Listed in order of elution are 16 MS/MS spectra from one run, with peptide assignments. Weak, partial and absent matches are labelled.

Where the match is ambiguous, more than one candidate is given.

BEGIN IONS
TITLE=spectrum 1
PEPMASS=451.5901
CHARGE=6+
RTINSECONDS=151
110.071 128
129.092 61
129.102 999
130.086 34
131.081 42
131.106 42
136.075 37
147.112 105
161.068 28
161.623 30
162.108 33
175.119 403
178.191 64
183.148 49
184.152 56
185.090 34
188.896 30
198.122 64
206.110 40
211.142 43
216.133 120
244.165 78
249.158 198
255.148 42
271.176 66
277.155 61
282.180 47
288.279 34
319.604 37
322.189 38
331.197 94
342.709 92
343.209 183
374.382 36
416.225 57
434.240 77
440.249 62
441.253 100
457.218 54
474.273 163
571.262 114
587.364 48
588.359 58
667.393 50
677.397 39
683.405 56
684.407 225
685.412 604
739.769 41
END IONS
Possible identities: unidentified

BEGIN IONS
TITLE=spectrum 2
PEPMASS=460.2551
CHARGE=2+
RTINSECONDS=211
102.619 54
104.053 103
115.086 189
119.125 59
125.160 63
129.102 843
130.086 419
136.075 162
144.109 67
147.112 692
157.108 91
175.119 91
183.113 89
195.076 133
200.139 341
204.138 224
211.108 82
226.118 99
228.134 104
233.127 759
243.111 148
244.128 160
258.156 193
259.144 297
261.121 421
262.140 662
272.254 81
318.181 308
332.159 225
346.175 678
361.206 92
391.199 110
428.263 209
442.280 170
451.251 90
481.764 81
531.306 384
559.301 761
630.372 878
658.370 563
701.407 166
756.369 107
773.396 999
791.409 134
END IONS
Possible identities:
* KIWMVDK - 70%
* anything else - 30%
Ions assigned:
147.11 → y1
262.14 → y2
361.21 → y3
791.41 → y6
428.26 → b3
559.30 → b4
658.37 → b5
773.40 → b6
129.10 → y1-H2O
130.09 → y1-NH3
244.13 → y2-H2O
756.37 → b6-NH3
531.31 → a4
630.37 → a5
451.25 → prec-H2O^2
104.05 → imm(M)

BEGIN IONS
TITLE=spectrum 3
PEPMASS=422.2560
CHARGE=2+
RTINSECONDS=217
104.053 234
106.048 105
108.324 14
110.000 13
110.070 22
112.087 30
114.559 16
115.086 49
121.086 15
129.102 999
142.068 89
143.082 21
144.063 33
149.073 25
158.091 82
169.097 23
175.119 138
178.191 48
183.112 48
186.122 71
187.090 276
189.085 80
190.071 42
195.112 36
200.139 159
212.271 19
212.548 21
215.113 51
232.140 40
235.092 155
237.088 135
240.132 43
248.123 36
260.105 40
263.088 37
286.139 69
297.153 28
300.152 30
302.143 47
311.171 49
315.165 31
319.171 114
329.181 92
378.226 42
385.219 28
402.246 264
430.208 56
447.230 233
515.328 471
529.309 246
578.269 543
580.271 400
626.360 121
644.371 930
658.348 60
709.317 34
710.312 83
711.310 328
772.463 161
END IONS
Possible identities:
* AKELGLGR - 98%
Formula: C36H66N12O11 | Precursor mass error: +0.1 ppm | Bond coverage: 6 of 7
Ions assigned:
175.12 → y1
232.14 → y2
402.25 → y4
515.33 → y5
644.37 → y6
772.46 → y7
200.14 → b2
329.18 → b3
158.09 → y1-NH3
215.11 → y2-NH3
385.22 → y4-NH3
626.36 → y6-H2O
378.23 → y7-NH3^2
183.11 → b2-NH3
311.17 → b3-H2O
112.09 → imm(R-NH3)

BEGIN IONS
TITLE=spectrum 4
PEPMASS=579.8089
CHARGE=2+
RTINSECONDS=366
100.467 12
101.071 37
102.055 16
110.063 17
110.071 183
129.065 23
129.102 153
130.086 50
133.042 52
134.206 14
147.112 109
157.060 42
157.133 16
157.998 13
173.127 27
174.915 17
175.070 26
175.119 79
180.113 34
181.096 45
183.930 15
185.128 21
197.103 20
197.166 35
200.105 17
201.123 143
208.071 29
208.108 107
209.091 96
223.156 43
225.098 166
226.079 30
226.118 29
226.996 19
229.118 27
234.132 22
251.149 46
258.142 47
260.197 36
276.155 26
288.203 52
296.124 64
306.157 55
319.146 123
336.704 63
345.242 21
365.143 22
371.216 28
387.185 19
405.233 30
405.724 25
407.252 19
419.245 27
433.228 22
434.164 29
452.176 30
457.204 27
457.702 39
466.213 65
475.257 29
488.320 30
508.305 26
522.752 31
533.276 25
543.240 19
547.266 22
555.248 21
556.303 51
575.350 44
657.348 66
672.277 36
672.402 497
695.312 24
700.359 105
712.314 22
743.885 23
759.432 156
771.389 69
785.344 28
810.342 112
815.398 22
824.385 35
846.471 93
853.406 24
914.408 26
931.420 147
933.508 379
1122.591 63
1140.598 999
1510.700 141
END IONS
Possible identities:
* QPSSSPSSIIR - 99%
Formula: C48H83N15O18 | Precursor mass error: -0.7 ppm | Bond coverage: 8 of 10
Ions assigned:
175.12 → y1
288.20 → y2
488.32 → y4
575.35 → y5
672.40 → y6
336.70 → y6^2
759.43 → y7
846.47 → y8
933.51 → y9
226.12 → b2
371.22 → y7-H2O^2
208.11 → b2-H2O
209.09 → b2-NH3
296.12 → b3-NH3
853.41 → b9-H2O
101.07 → a1
543.24 → internal-PSSSPS

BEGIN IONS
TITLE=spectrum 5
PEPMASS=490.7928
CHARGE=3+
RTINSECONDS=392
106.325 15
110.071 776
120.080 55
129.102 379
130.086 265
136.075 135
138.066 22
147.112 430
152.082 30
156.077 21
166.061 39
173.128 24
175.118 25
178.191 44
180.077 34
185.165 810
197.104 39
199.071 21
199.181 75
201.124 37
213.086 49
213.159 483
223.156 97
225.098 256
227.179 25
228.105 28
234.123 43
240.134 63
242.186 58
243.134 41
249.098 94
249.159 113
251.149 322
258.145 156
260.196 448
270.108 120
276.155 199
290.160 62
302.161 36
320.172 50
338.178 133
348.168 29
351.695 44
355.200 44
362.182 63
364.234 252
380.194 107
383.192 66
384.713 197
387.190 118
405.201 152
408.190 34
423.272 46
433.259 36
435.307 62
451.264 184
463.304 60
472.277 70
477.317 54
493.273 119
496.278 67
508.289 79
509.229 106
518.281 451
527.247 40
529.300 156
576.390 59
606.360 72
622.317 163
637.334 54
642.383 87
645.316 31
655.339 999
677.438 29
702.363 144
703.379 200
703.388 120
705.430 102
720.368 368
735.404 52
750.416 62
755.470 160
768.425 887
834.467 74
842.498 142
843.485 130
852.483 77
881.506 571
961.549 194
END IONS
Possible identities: no reliable match

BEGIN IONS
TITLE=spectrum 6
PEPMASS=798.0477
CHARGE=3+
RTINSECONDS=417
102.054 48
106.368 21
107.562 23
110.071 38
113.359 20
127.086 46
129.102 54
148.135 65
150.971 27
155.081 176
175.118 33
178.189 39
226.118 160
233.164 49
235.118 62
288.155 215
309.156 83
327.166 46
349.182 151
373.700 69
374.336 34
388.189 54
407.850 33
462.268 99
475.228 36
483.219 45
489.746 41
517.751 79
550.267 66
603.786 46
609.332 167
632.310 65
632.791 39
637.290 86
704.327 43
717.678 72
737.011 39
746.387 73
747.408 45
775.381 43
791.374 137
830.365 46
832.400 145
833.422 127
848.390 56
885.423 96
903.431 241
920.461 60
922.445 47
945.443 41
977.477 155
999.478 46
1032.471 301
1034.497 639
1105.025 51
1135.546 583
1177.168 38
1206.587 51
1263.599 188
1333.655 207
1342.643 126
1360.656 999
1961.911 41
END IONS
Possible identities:
* SPGPGPGPGAGAEPGATGGSSHFISSR - 98%
Formula: C101H154N32O36 | Precursor mass error: +0.4 ppm | Bond coverage: 19 of 26
Ions assigned:
175.12 → y1
349.18 → y3
462.27 → y4
609.33 → y5
746.39 → y6
373.70 → y6^2
833.42 → y7
920.46 → y8
977.48 → y9
1034.50 → y10
517.75 → y10^2
1135.55 → y11
1206.59 → y12
603.79 → y12^2
1263.60 → y13
632.31 → y13^2
1360.66 → y14
717.68 → y24^3
550.27 → b7
704.33 → b9
775.38 → b10
832.40 → b11
903.43 → b12
1032.47 → b13
1342.64 → y14-H2O
475.23 → b6-H2O
885.42 → b12-H2O
127.09 → internal-PG-CO
155.08 → internal-PG
226.12 → internal-PGA
288.16 → internal-ISS
309.16 → internal-PGPG
327.17 → internal-PGAT
483.22 → internal-PGAGAE
102.05 → imm(E)
110.07 → imm(H)

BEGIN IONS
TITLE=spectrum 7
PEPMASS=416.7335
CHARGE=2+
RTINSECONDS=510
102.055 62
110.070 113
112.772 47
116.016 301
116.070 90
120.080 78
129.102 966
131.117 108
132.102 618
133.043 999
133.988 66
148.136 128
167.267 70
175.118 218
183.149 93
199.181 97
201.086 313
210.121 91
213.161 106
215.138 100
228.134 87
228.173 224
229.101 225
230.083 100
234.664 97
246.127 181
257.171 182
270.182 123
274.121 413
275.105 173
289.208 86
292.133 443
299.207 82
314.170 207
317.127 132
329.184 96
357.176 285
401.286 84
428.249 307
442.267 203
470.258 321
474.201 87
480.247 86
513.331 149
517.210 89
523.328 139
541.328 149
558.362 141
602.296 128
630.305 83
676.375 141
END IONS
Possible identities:
* VKAELC[+57.0215]L - 65%
* anything else - 35%
Ions assigned:
132.10 → y1
292.13 → y2
228.17 → b2
299.21 → b3
428.25 → b4
541.33 → b5
274.12 → y2-H2O
523.33 → b5-H2O
102.06 → imm(E)
133.04 → imm(C(cam))

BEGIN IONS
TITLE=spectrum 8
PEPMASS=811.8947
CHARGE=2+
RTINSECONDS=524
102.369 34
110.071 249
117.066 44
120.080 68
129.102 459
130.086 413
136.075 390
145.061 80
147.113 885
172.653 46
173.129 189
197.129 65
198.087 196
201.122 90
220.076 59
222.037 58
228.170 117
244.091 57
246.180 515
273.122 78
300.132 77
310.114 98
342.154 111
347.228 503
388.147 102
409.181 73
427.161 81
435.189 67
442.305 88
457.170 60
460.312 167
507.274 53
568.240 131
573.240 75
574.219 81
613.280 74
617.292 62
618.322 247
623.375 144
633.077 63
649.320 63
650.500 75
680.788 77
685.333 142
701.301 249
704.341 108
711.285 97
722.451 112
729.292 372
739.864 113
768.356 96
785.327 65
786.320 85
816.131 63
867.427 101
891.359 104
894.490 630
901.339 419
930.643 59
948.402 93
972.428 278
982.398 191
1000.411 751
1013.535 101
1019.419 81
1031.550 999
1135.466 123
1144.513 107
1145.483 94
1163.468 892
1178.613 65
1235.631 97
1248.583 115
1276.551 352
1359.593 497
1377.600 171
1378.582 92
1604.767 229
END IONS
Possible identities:
* GSAGDGFHGDVYLTVK - 99%
Formula: C72H107N19O24 | Precursor mass error: +0.7 ppm | Bond coverage: 14 of 15
Ions assigned:
147.11 → y1
246.18 → y2
347.23 → y3
460.31 → y4
623.38 → y5
722.45 → y6
894.49 → y8
1031.55 → y9
1178.61 → y10
1235.63 → y11
618.32 → y11^2
704.34 → y13^2
739.86 → y14^2
145.06 → b2
273.12 → b4
388.15 → b5
729.29 → b8
786.32 → b9
901.34 → b10
1000.41 → b11
1163.47 → b12
1276.55 → b13
1377.60 → b14
129.10 → y1-H2O
130.09 → y1-NH3
228.17 → y2-H2O
442.31 → y4-H2O
1013.54 → y9-H2O
507.27 → y9-H2O^2
198.09 → b3-H2O
427.16 → b6-H2O
574.22 → b7-H2O
711.29 → b8-H2O
982.40 → b11-H2O
573.24 → b12-H2O^2
1359.59 → b14-H2O
117.07 → a2
701.30 → a8
173.13 → internal-TV-CO
201.12 → internal-TV
244.09 → internal-AGD
310.11 → internal-HGD
342.15 → internal-GFH
409.18 → internal-HGDV
435.19 → internal-GDVY
110.07 → imm(H)
120.08 → imm(F)
136.08 → imm(Y)

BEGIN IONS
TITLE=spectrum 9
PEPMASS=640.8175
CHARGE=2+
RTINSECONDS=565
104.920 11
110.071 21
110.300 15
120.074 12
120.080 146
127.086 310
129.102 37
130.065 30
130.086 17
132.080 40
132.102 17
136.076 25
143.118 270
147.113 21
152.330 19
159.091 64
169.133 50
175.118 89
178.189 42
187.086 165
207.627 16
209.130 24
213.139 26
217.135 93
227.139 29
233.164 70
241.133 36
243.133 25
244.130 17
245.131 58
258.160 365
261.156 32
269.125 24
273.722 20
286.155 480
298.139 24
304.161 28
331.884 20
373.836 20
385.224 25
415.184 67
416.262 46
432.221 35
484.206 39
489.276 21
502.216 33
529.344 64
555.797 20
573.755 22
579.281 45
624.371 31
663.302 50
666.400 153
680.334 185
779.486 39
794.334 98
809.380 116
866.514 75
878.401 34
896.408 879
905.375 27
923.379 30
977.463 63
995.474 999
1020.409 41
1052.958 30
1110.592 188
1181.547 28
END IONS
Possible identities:
* VWVSETFQER - 99%
Formula: C58H85N15O18 | Precursor mass error: +0.6 ppm | Bond coverage: 9 of 9
Ions assigned:
175.12 → y1
304.16 → y2
432.22 → y3
579.28 → y4
680.33 → y5
809.38 → y6
896.41 → y7
995.47 → y8
1181.55 → y9
286.16 → b2
385.22 → b3
977.46 → b8
663.30 → y5-NH3
878.40 → y7-H2O
258.16 → a2
120.08 → imm(F)
159.09 → imm(W)

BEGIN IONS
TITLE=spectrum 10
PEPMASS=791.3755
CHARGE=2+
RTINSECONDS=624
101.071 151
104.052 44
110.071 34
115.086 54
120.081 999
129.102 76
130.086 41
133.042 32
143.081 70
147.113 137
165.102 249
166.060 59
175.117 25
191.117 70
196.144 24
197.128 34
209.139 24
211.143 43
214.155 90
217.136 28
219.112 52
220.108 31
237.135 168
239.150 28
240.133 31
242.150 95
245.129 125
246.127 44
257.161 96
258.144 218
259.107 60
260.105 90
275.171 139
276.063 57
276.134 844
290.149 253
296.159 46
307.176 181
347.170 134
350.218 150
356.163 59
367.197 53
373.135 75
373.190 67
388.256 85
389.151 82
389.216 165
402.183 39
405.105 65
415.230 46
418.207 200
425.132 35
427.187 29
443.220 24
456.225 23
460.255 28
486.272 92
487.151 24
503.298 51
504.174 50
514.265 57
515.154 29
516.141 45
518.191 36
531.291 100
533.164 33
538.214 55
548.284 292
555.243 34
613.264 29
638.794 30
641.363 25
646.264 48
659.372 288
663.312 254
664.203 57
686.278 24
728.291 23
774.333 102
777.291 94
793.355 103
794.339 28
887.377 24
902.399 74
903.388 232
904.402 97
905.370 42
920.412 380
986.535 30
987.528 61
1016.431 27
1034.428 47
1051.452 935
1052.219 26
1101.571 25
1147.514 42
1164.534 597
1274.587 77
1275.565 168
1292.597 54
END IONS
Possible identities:
* AAFQLMQEDC[+57.0215]IQK - 99%
Formula: C67H108N18O22S2 | Precursor mass error: +2.4 ppm | Bond coverage: 10 of 12
Ions assigned:
147.11 → y1
275.17 → y2
388.26 → y3
548.28 → y4
663.31 → y5
920.41 → y7
1051.45 → y8
1164.53 → y9
1292.60 → y10
143.08 → b2
290.15 → b3
418.21 → b4
531.29 → b5
129.10 → y1-H2O
130.09 → y1-NH3
257.16 → y2-H2O
258.14 → y2-NH3
903.39 → y7-NH3
1034.43 → y8-NH3
1147.51 → y9-NH3
1274.59 → y10-H2O
1275.57 → y10-NH3
514.27 → b5-NH3
902.40 → b8-NH3
115.09 → a2
503.30 → a5
191.12 → internal-AF-CO
214.16 → internal-QL-CO
219.11 → internal-AF
242.15 → internal-QL
260.11 → internal-MQ
276.06 → internal-DC[+57.0215]
276.13 → internal-FQ
347.17 → internal-AFQ
373.14 → internal-QED
373.19 → internal-QLM
389.15 → internal-MQE
389.22 → internal-FQL
402.18 → internal-C[+57.0215]IQ
405.11 → internal-EDC[+57.0215]
460.26 → internal-AFQL
504.17 → internal-MQED
518.19 → internal-EDC[+57.0215]I
533.16 → internal-QEDC[+57.0215]
101.07 → imm(Q)
104.05 → imm(M)
120.08 → imm(F)
133.04 → imm(C(cam))

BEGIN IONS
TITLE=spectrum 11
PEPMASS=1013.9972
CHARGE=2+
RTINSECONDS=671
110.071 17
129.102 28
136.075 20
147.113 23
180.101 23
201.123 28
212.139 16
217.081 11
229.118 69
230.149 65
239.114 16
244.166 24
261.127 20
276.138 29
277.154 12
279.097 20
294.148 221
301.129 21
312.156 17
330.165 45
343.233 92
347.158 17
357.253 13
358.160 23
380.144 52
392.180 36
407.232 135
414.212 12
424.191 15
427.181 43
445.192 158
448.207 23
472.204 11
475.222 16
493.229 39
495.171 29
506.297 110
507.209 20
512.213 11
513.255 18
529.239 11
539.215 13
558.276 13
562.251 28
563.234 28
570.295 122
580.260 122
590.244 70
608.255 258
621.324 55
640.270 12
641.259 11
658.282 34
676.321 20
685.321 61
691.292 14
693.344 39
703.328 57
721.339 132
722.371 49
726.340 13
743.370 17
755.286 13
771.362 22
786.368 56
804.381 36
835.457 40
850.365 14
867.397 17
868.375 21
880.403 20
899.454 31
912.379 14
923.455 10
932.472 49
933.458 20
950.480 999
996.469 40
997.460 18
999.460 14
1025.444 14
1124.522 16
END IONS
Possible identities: no peptide assigned

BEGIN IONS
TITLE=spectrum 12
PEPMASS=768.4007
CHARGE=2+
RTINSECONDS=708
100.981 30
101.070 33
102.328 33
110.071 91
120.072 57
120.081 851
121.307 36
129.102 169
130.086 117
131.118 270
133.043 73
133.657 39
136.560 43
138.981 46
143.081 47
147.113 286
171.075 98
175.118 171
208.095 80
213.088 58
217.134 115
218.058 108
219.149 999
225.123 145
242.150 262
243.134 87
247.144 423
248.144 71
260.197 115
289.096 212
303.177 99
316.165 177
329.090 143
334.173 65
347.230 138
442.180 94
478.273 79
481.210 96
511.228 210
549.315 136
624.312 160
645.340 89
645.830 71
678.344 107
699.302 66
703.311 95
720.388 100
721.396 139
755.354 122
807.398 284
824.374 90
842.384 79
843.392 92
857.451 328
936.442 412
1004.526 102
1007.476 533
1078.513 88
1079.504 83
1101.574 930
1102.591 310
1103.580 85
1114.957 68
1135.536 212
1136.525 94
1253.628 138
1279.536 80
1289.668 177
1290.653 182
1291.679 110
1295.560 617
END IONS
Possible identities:
* FVSTPFHEIMSLK - 99%
Formula: C72H110N16O19S | Precursor mass error: +1.0 ppm | Bond coverage: 10 of 12
Ions assigned:
147.11 → y1
260.20 → y2
347.23 → y3
478.27 → y4
720.39 → y6
857.45 → y7
1004.53 → y8
1101.57 → y9
1289.67 → y11
645.34 → y11^2
247.14 → b2
334.17 → b3
129.10 → y1-H2O
130.09 → y1-NH3
316.17 → b3-H2O
219.15 → a2
225.12 → internal-EI-H2O
243.13 → internal-EI
511.23 → internal-PFHE
624.31 → internal-PFHEI
755.35 → internal-PFHEIM
110.07 → imm(H)
120.08 → imm(F)

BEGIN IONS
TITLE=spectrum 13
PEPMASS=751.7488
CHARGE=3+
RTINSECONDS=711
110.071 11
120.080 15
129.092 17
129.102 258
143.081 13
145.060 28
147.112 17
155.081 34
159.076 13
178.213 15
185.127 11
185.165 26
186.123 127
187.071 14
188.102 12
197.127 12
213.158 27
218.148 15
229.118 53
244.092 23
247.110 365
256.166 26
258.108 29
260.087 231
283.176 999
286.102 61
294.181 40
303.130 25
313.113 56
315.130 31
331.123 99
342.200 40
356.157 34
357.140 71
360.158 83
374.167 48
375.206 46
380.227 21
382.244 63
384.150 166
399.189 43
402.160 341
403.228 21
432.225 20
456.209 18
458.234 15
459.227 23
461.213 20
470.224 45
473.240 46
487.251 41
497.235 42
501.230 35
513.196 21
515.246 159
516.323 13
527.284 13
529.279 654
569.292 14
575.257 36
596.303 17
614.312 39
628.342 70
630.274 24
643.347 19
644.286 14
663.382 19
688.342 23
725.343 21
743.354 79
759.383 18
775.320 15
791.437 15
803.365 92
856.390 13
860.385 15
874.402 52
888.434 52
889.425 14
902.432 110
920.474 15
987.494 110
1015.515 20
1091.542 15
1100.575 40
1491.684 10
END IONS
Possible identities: no reliable match

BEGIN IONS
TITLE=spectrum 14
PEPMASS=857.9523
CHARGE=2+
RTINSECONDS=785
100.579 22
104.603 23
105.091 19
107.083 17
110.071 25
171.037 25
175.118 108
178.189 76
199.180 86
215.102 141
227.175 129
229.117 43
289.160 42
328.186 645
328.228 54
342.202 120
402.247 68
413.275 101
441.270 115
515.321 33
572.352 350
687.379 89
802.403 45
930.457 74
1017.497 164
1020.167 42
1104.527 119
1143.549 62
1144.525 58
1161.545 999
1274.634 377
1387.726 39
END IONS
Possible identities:
* VDLLIGSSQDDGLINR - 99%
Formula: C72H123N21O27 | Precursor mass error: +0.2 ppm | Bond coverage: 14 of 15
Ions assigned:
175.12 → y1
289.16 → y2
402.25 → y3
515.32 → y4
572.35 → y5
687.38 → y6
802.40 → y7
930.46 → y8
1017.50 → y9
1104.53 → y10
1161.55 → y11
1274.63 → y12
1387.73 → y13
215.10 → b2
328.19 → b3
441.27 → b4
1143.55 → b11
1144.53 → y11-NH3
413.28 → a4
199.18 → internal-LL-CO
227.18 → internal-LL
229.12 → internal-DL
342.20 → internal-DLL

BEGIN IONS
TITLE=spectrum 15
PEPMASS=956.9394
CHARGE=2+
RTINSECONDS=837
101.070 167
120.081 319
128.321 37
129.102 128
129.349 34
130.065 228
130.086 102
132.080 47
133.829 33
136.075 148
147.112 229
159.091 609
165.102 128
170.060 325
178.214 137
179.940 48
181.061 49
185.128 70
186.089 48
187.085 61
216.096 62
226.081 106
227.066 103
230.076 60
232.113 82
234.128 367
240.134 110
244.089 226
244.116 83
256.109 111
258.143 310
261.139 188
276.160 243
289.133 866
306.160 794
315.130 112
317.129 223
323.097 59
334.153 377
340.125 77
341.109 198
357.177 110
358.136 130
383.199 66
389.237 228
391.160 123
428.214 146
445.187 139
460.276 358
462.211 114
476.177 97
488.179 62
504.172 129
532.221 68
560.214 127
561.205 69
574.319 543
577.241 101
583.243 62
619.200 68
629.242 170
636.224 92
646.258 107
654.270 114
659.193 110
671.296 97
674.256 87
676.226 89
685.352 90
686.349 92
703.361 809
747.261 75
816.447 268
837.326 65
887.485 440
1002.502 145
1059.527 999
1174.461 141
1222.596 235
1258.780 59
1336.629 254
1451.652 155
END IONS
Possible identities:
* WFQDNYGDAIENALEK - 99%
Formula: C86H121N21O29 | Precursor mass error: +0.2 ppm | Bond coverage: 14 of 15
Ions assigned:
147.11 → y1
276.16 → y2
389.24 → y3
460.28 → y4
574.32 → y5
703.36 → y6
816.45 → y7
887.49 → y8
1002.50 → y9
1059.53 → y10
1222.60 → y11
1336.63 → y12
1451.65 → y13
334.15 → b2
462.21 → b3
577.24 → b4
129.10 → y1-H2O
130.09 → y1-NH3
258.14 → y2-H2O
685.35 → y6-H2O
686.35 → y6-NH3
445.19 → b3-NH3
560.21 → b4-NH3
674.26 → b5-NH3
837.33 → b6-NH3
306.16 → a2
185.13 → internal-AI
186.09 → internal-NA
230.08 → internal-DN
315.13 → internal-ENA
357.18 → internal-IEN
358.14 → internal-QDN
391.16 → internal-FQD
428.21 → internal-AIEN
101.07 → imm(Q)
120.08 → imm(F)
136.08 → imm(Y)
159.09 → imm(W)

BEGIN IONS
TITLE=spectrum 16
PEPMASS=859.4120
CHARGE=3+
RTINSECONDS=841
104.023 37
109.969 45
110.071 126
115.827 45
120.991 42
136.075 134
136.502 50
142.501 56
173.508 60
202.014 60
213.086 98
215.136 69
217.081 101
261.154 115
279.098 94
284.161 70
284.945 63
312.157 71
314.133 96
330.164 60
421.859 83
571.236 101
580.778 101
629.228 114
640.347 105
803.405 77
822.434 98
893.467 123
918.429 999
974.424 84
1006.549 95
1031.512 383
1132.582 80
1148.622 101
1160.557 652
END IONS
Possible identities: unknown

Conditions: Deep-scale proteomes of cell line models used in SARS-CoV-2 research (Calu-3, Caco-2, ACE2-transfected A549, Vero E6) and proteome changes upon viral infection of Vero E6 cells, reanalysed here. Proteins were proteolysed with trypsin. Instrument used: Orbitrap Fusion Lumos.